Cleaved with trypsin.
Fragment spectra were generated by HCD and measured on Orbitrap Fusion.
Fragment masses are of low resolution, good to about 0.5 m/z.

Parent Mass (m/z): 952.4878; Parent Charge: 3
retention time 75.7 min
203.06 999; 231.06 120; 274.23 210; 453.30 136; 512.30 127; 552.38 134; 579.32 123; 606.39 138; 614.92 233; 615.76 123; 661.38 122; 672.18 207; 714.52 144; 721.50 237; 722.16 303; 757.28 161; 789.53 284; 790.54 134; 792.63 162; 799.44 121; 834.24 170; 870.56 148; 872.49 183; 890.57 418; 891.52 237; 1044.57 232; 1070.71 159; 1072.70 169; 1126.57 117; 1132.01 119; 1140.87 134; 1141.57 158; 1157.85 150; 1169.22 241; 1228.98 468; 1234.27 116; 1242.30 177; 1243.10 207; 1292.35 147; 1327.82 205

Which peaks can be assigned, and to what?
203.06	y2
274.23	y3
579.32	b10^2
614.92	b11^2
672.18	b12^2
714.52	y7
721.50	b13^2
757.28	b14^2
789.53	b6
790.54	b6+i
792.63	b15^2
834.24	b16-18^2
872.49	b7-18
890.57	b7
891.52	b7+i
1044.57	b9
1072.70	y10
1157.85	b10
1228.98	b11
1242.30	b23^2

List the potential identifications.
* FRQDIETPGLANVAATVMNLHGFVAPS [0.99]

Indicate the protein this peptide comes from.
Probable 2,3-bisphosphoglycerate-independent phosphoglycerate mutase 2 (PGM2, Q9M9K1), residues 522 to 548 (shared; other genes: 1).

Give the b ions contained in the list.
b6, b7, b9, b10, b11, b12, b13, b14, b15 and b23.